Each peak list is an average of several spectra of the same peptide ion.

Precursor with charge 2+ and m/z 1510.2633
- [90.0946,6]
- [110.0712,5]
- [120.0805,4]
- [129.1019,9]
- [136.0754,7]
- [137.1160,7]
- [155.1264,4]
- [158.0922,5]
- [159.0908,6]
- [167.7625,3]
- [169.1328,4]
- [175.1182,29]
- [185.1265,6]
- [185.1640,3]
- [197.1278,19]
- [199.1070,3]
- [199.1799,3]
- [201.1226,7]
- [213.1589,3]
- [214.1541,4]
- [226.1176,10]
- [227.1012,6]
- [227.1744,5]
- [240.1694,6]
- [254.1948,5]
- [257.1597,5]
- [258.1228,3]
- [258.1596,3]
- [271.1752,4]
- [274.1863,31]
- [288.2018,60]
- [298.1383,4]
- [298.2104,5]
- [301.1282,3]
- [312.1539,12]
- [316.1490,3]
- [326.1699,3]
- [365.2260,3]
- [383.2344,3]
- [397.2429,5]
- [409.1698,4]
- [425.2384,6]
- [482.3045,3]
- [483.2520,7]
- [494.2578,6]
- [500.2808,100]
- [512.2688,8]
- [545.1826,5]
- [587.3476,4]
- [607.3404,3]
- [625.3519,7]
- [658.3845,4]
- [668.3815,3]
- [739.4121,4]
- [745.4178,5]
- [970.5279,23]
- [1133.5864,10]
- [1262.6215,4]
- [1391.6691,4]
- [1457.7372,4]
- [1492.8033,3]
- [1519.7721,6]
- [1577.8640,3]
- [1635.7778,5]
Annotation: 175.1182 = y1 +R | 288.2018 = y2 +L | 587.3476 = y5 +AID | 658.3845 = y6 +A | 745.4178 = y7 +S | 970.5279 = y9 +PQ | 1133.5864 = y10 +Y | 1262.6215 = y11 +E | 1391.6691 = y12 +E | 1519.7721 = y13 +K | 158.0922 = y1-NH3 | 271.1752 = y2-NH3 | 500.2808 = int. S[+57.0215]INK | 136.0754 = immonium Y | 159.0908 = immonium W
First choice: LMDLS[+57.0215]INKNWIDKEEYPQSAAIDLR, 90%
Share of listed intensity explained: 50%; Backbone bonds with an ion: 10 of 24; Order not fixed by the main ion series: L1-D12, P17-Q18, A21-D23

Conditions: Species: Escherichia coli. Ion dissociation was performed by HCD.